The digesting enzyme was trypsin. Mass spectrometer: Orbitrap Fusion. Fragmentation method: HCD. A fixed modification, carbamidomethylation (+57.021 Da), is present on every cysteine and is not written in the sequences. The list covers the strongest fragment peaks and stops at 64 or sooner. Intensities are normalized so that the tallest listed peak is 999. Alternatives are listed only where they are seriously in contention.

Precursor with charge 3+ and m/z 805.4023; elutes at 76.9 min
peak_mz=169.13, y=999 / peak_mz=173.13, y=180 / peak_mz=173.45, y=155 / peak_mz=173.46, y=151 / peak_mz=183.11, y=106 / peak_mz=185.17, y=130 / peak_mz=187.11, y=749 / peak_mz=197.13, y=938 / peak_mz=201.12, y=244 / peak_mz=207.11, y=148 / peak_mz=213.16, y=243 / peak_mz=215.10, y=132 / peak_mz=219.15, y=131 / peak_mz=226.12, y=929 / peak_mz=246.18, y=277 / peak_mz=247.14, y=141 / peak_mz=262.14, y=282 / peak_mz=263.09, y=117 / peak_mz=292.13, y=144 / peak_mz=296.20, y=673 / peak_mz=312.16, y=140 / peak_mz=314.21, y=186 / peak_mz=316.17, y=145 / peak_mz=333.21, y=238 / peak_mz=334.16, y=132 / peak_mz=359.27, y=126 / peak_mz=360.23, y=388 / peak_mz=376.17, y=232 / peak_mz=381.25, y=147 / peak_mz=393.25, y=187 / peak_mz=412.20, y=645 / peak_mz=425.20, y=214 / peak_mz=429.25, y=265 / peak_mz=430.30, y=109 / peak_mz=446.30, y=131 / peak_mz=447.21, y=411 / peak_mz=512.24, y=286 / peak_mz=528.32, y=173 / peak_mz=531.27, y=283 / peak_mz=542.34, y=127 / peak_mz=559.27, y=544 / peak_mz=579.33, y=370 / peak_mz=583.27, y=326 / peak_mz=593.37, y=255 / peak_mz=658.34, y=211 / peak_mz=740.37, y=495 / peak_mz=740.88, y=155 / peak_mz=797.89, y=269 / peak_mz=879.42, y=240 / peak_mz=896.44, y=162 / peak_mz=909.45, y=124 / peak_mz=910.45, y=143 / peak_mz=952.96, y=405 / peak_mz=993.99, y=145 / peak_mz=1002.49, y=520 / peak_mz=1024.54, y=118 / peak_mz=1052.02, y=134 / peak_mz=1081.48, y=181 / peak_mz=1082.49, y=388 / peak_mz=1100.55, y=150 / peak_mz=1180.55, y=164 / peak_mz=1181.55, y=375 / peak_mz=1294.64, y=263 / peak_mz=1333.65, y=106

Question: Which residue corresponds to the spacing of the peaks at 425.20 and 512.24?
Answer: Gap: 87.04 | Match: serine (S) | Residue mass: 87.03

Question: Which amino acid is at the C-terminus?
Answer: K = lysine.

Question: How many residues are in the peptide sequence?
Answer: A total of 21 residues.

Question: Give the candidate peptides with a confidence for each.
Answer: DVPVVFYN(deam)RKPSDEAIASYDK - strong, 90%

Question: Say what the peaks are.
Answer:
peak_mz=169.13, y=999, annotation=unassigned / peak_mz=173.13, y=180, annotation=unassigned / peak_mz=173.45, y=155, annotation=unassigned / peak_mz=173.46, y=151, annotation=unassigned / peak_mz=183.11, y=106, annotation=unassigned / peak_mz=185.17, y=130, annotation=unassigned / peak_mz=187.11, y=749, annotation=a2 / peak_mz=197.13, y=938, annotation=unassigned / peak_mz=201.12, y=244, annotation=unassigned / peak_mz=207.11, y=148, annotation=unassigned / peak_mz=213.16, y=243, annotation=unassigned / peak_mz=215.10, y=132, annotation=b2 / peak_mz=219.15, y=131, annotation=unassigned / peak_mz=226.12, y=929, annotation=unassigned / peak_mz=246.18, y=277, annotation=unassigned / peak_mz=247.14, y=141, annotation=unassigned / peak_mz=262.14, y=282, annotation=y2 / peak_mz=263.09, y=117, annotation=unassigned / peak_mz=292.13, y=144, annotation=unassigned / peak_mz=296.20, y=673, annotation=internal VPV / peak_mz=312.16, y=140, annotation=b3 / peak_mz=314.21, y=186, annotation=unassigned / peak_mz=316.17, y=145, annotation=unassigned / peak_mz=333.21, y=238, annotation=unassigned / peak_mz=334.16, y=132, annotation=unassigned / peak_mz=359.27, y=126, annotation=unassigned / peak_mz=360.23, y=388, annotation=unassigned / peak_mz=376.17, y=232, annotation=unassigned / peak_mz=381.25, y=147, annotation=unassigned / peak_mz=393.25, y=187, annotation=unassigned / peak_mz=412.20, y=645, annotation=unassigned / peak_mz=425.20, y=214, annotation=y3 / peak_mz=429.25, y=265, annotation=unassigned / peak_mz=430.30, y=109, annotation=unassigned / peak_mz=446.30, y=131, annotation=unassigned / peak_mz=447.21, y=411, annotation=unassigned / peak_mz=512.24, y=286, annotation=y4 / peak_mz=528.32, y=173, annotation=unassigned / peak_mz=531.27, y=283, annotation=unassigned / peak_mz=542.34, y=127, annotation=unassigned / peak_mz=559.27, y=544, annotation=unassigned / peak_mz=579.33, y=370, annotation=unassigned / peak_mz=583.27, y=326, annotation=y5 / peak_mz=593.37, y=255, annotation=unassigned / peak_mz=658.34, y=211, annotation=unassigned / peak_mz=740.37, y=495, annotation=unassigned / peak_mz=740.88, y=155, annotation=unassigned / peak_mz=797.89, y=269, annotation=y14(2+) / peak_mz=879.42, y=240, annotation=y15(2+) / peak_mz=896.44, y=162, annotation=y8 / peak_mz=909.45, y=124, annotation=unassigned / peak_mz=910.45, y=143, annotation=unassigned / peak_mz=952.96, y=405, annotation=y16(2+) / peak_mz=993.99, y=145, annotation=y17-17(2+) / peak_mz=1002.49, y=520, annotation=y17(2+) / peak_mz=1024.54, y=118, annotation=unassigned / peak_mz=1052.02, y=134, annotation=y18(2+) / peak_mz=1081.48, y=181, annotation=y10-17 / peak_mz=1082.49, y=388, annotation=unassigned / peak_mz=1100.55, y=150, annotation=y19(2+) / peak_mz=1180.55, y=164, annotation=unassigned / peak_mz=1181.55, y=375, annotation=unassigned / peak_mz=1294.64, y=263, annotation=unassigned / peak_mz=1333.65, y=106, annotation=unassigned

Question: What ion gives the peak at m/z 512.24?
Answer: The signal at m/z 512.24 is annotated y4: the last 4 residues (SYDK), charge 1+.

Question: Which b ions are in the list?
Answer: b2 and b3.

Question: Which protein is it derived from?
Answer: D-galactose/methyl-galactoside binding periplasmic protein MglB (mglB, D5RD12), residues 119 to 139.

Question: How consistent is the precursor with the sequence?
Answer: The mass error is +2.0 ppm, as the calculated m/z is 805.4007.